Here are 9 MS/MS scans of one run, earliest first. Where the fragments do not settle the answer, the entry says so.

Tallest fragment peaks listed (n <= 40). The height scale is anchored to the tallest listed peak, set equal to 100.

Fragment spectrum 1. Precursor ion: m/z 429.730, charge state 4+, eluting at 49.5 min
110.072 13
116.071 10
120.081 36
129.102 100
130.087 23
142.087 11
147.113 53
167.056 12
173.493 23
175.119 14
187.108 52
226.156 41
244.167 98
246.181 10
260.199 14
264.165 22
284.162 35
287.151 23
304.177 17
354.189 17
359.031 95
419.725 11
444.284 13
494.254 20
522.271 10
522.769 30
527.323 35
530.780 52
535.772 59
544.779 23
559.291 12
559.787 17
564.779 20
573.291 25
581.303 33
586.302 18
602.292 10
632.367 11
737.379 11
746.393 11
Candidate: FRHGFREGTTPK[Carboxymethyl]PK, probability 40%; something else, probability 60%
Matched peaks:
y1	147.113
y2	244.167
y4	527.323
y4 2+	264.165
b2	304.177
b8 2+	494.254
b9 2+	544.779
y1-H2O	129.102
y1-NH3	130.087
y2-H2O	226.156
b2-NH3	287.151
b9-H2O 2+	535.772
b10-H2O 2+	586.302
immonium H	110.072
immonium F	120.081

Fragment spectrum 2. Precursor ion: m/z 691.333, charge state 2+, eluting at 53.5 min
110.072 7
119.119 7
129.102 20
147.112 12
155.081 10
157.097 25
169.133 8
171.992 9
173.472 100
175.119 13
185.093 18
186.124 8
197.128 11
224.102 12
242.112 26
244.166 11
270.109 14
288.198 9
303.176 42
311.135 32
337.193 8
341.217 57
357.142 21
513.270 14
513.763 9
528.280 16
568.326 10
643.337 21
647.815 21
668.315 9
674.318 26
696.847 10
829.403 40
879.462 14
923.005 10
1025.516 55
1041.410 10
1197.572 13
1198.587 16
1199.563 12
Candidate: SPGS[Formyl]PVGEGTGSPPK, probability 90%
Matched peaks:
y1	147.112
y2	244.166
y3	341.217
y7	643.337
y9	829.403
y11	1025.516
y11 2+	513.270
y13	1197.572
y14 2+	647.815
b2	185.093
b3	242.112
b4	357.142
y1-H2O	129.102
b3-H2O	224.102
a2	157.097
int. PG	155.081
int. PV-CO	169.133
int. PV	197.128
int. PGS[Formyl]	270.109

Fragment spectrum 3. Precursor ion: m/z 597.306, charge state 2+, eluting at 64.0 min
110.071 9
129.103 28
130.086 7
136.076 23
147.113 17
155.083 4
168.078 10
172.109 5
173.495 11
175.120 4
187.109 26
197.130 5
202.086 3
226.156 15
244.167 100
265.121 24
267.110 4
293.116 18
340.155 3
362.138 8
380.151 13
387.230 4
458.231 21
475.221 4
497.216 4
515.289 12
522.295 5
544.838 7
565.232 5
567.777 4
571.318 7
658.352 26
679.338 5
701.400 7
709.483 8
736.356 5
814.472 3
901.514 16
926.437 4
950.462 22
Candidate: YESLK[Carboxymethyl]GVDPK, probability 75%; something else, probability 25%
Matched peaks:
y1	147.113
y2	244.167
y5	515.289
y6	701.400
y7	814.472
y8	901.514
b2	293.116
b3	380.151
b5	679.338
b6	736.356
b8	950.462
y1-H2O	129.103
y1-NH3	130.086
y2-H2O	226.156
b3-H2O	362.138
b4-H2O	475.221
a2	265.121
int. SLK[Carboxymethyl]	387.230
int. K[Carboxymethyl]GVD	458.231
immonium Y	136.076

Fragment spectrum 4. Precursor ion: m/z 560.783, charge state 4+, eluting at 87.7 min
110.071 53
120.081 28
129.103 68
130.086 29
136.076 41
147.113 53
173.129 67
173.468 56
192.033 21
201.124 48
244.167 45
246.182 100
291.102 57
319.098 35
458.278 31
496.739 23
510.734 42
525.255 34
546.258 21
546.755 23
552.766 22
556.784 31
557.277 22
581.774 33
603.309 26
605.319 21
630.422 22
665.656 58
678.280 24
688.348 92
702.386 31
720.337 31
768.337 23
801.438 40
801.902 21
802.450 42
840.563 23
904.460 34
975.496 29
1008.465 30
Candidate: [Formyl]-IDHTGFSPHAAIYSTRPDVK, probability 30%; IDHTGFS[Formyl]PHAAIYSTRPDVK, probability 5%; something else, probability 65%
These differ only in where the modification sits.
Matched peaks, assuming the first:
y1	147.113
y2	246.182
y7	802.450
b9 2+	510.734
b10 2+	546.258
b11 2+	581.774
b18 3+	665.656
y1-H2O	129.103
y1-NH3	130.086
b7-H2O	768.337
immonium H	110.071
immonium F	120.081
immonium Y	136.076
b10 2+ 13C	546.755

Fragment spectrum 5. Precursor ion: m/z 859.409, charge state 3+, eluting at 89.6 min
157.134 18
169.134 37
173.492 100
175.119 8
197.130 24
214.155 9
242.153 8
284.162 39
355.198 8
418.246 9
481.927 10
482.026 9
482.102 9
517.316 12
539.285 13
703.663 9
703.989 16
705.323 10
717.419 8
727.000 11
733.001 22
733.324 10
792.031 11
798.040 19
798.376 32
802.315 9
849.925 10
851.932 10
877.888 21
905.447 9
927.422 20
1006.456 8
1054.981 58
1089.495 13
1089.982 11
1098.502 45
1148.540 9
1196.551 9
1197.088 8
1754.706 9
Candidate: AIPVSPSAVEED[Dehydrated]EDEDGHTVVATAR, probability 10%; AIPVSPSAVEEDED[Dehydrated]EDGHTVVATAR, probability 10%; AIPVSPSAVEEDEDED[Dehydrated]GHTVVATAR, probability 10%; AIPVSPSAVEEDEDEDGHT[Dehydrated]VVATAR, probability 5%; something else, probability 65%
These differ only in where the modification sits.
Matched peaks, assuming the first:
y1	175.119
y4	418.246
y5	517.316
y16 2+	877.888
y17 2+	927.422
y19 2+	1006.456
y20 2+	1054.981
y21 2+	1098.502
y23 2+	1196.551
y23 3+	798.040
y21-H2O 2+	1089.495
y21-NH3 2+	1089.982
a2	157.134
int. PVS	284.162
int. PVSPSA	539.285
y23 3+ 13C	798.376

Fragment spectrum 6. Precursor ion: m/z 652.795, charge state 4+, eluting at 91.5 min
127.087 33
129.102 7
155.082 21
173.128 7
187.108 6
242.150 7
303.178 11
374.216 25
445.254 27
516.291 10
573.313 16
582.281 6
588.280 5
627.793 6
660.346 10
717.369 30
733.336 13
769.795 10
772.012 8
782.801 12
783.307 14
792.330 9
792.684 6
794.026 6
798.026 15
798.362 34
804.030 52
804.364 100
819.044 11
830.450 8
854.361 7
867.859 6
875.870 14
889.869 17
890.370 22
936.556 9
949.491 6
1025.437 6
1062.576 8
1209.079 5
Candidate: GPPDFSSDEEREPTPVLGSGAAAAGR and a calcium ion in place of two protons (+37.947 Da), position not fixed by the fragments, probability 40%; something else, probability 60%
Matched peaks:
y3	303.178
y4	374.216
y5	445.254
y6	516.291
y7	573.313
y8	660.346
y9	717.369
y10	830.450
b2	155.082
b16 2+	889.869
b14-H2O 2+	782.801
a2	127.087
b14-H2O 2+ 13C	783.307
b16 2+ 13C	890.370

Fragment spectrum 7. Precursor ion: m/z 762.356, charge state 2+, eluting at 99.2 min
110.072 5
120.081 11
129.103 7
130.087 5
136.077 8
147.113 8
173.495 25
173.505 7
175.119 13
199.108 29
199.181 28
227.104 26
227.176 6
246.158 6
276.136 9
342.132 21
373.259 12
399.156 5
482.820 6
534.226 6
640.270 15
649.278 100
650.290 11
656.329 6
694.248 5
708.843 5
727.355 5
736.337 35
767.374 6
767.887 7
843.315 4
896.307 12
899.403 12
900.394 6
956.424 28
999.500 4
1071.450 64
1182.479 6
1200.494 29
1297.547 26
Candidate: LLPEDGYSC[Carboxymethyl]DVVR, probability 99%
Matched peaks:
y1	175.119
y3	373.259
y6	736.337
y7	899.403
y8	956.424
y9	1071.450
y10	1200.494
y11	1297.547
y11 2+	649.278
b2	227.176
y10-H2O	1182.479
y11-H2O 2+	640.270
a2	199.181
int. PE-CO	199.108
int. PE	227.104
int. PED	342.132
int. PEDG	399.156
immonium Y	136.077

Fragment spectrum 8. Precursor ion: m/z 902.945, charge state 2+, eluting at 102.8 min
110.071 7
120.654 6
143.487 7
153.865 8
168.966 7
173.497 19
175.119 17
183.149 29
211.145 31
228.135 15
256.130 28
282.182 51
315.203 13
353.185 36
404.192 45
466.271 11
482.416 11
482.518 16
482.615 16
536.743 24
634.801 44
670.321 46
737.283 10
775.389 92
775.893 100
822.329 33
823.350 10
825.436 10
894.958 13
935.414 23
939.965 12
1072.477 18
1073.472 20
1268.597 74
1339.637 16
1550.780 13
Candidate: [Formyl]-QVPIAPVHLSSEDGGDR, probability 90%
Matched peaks:
y1	175.119
y4	404.192
y8	822.329
y9	935.414
y10	1072.477
y10 2+	536.743
y12	1268.597
y12 2+	634.801
y13	1339.637
y13 2+	670.321
y15 2+	775.389
b2	256.130
b3	353.185
b4	466.271
a2	228.135
int. PI-CO	183.149
int. PI	211.145
int. PIA	282.182
immonium H	110.071
y15 2+ 13C	775.893
y10 13C	1073.472

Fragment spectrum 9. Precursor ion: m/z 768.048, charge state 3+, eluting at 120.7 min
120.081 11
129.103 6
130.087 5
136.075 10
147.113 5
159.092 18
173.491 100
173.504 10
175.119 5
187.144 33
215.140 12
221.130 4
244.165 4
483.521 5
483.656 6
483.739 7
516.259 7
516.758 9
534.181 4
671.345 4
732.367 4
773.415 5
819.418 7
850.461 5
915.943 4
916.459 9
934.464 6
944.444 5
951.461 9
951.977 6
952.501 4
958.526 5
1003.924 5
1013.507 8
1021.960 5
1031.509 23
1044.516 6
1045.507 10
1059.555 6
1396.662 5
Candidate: TLWASTFVHDIPN[Deamidated]GSSQVVDK, probability 90%
Matched peaks:
y1	147.113
y8	819.418
y9	934.464
y10	1031.509
y10 2+	516.259
y13	1396.662
y17 2+	915.943
y18 2+	951.461
y19 2+	1044.516
b2	215.140
y1-H2O	129.103
y1-NH3	130.087
y10-H2O	1013.507
a2	187.144
immonium F	120.081
immonium W	159.092

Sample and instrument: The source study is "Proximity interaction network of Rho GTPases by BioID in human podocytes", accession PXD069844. The analysed material came from Homo sapiens. Sample details: material: immortalized podocytes, streptavidin pulldown; treatment: BioID bait Rac1; genotype: wild type. The protease used was trypsin. Instrument used: Orbitrap Fusion.